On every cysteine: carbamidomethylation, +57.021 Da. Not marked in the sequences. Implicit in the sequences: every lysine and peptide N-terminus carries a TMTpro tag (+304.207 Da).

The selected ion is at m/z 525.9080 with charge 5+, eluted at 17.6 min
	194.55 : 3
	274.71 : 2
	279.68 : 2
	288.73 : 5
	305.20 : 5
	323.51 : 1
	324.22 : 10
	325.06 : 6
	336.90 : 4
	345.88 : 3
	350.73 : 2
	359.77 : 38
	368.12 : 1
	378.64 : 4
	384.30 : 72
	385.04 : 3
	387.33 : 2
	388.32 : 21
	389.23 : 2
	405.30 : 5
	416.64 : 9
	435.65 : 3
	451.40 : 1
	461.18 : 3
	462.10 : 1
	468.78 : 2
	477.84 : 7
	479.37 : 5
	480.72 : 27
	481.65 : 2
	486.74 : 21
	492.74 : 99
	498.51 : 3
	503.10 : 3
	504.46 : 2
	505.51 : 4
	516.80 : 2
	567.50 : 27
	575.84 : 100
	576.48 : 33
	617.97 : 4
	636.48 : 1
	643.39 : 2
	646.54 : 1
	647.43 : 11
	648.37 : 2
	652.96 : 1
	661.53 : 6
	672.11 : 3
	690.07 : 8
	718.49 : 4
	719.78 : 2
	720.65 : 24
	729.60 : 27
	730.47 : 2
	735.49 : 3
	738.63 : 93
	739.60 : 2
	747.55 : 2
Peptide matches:
1) SSPAAKPGSTPSRPSSAK [secure]
Molecular formula: C95[13C]21H196N26[15N]6O35
Theoretical neutral mass: 2624.5067 Da
Precursor error: -1.2 ppm
Matched intensity: 63%
Cleavages seen: 9 of 17
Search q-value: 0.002
Protein: Microtubule-associated protein RP/EB family member 2 (MAPRE2, Q15555)
Location: 208-225
Neutral mass: 2624.504 Da
Order taken from the database: S1-S2, P11-K18
Matched peaks: 324.22 = b4²⁺ | 359.77 = b5²⁺ | 479.37 = b2 | 492.74 = y12³⁺ | 567.50 = y8²⁺ | 575.84 = b6²⁺ | 576.48 = b3 | 617.97 = y9²⁺ | 647.43 = b4 | 648.37 = b4 M+1 | 661.53 = y10²⁺ | 690.07 = y11²⁺ | 718.49 = b5 | 729.60 = y12-H2O²⁺ | 738.63 = y12²⁺

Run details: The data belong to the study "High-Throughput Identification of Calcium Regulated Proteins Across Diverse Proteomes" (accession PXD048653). Sample species: Homo sapiens. Recorded for this sample: strain: HEK293T; material: cell lysate, soluble fraction after heating; treatment: thermal gradient 42-62 °C (PISA); fraction: 2. Enzyme used for proteolysis: trypsin. Which instrument and fragmentation? Orbitrap Eclipse and CID. MS2 resolution: low (0.5 m/z tolerance).